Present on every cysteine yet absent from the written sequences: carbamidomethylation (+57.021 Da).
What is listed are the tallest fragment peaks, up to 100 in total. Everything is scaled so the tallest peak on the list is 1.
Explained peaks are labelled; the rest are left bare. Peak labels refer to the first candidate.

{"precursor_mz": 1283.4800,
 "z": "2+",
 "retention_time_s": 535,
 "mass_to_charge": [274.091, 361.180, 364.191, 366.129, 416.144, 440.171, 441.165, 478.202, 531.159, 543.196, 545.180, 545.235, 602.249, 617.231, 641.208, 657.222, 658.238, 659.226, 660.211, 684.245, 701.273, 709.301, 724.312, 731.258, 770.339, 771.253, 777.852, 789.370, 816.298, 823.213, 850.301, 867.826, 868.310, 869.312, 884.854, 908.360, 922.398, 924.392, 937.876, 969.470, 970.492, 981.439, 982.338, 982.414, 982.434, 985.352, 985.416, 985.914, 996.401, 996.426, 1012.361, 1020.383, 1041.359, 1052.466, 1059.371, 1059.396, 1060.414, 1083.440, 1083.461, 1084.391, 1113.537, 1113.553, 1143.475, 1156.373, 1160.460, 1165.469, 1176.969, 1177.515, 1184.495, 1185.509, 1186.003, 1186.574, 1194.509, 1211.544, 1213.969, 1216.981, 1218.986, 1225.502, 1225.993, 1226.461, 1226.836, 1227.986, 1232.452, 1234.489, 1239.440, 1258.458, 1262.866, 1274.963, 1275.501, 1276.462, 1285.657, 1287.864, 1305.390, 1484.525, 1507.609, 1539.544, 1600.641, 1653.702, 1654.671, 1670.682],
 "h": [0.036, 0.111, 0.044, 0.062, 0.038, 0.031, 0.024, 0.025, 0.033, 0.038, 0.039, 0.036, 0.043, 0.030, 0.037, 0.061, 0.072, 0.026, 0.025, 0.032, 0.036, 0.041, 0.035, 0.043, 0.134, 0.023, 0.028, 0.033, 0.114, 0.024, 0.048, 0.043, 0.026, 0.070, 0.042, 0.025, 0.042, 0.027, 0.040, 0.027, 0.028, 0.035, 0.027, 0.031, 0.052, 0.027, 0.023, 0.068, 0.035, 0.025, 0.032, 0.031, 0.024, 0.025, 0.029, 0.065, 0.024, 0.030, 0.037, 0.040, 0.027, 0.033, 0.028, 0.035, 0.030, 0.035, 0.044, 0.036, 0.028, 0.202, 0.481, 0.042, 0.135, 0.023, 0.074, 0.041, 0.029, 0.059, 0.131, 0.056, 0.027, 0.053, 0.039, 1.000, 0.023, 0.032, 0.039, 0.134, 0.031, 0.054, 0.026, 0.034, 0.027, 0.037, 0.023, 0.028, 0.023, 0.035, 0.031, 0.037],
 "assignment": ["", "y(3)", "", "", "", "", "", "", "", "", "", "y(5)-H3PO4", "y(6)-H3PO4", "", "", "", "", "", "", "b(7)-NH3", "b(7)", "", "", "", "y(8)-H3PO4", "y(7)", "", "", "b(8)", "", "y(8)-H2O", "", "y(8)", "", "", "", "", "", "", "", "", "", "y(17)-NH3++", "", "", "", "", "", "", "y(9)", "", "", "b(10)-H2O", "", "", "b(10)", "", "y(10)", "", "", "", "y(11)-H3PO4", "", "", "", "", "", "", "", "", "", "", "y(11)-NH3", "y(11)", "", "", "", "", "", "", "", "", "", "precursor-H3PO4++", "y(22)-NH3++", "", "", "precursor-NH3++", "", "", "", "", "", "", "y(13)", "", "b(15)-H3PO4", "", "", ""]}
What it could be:
1. AAEEQGDDQDS(+79.97)EKSKPAGS(+79.97)DGER - confident, 98%
PTMs: phosphorylation on S11 and phosphorylation on S19
Molecular formula: C93H150N30O51P2
Matched intensity: 38%
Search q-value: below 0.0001
Protein: Heterogeneous nuclear ribonucleoprotein U-like protein 2 (HNRNPUL2, Q1KMD3)
Protein positions: 175-197
Measured neutral mass: 2564.945 Da
Residues the ladder does not order: A1-D7, Q9-D10, S11-E12, A17-D20, G21-R23

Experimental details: organism=Homo sapiens. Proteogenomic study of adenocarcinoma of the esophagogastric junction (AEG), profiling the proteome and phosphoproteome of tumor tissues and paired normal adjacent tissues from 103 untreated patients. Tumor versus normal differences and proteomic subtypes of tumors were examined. The proteins underwent trypsin digestion. Acquisition instrument: autoflex.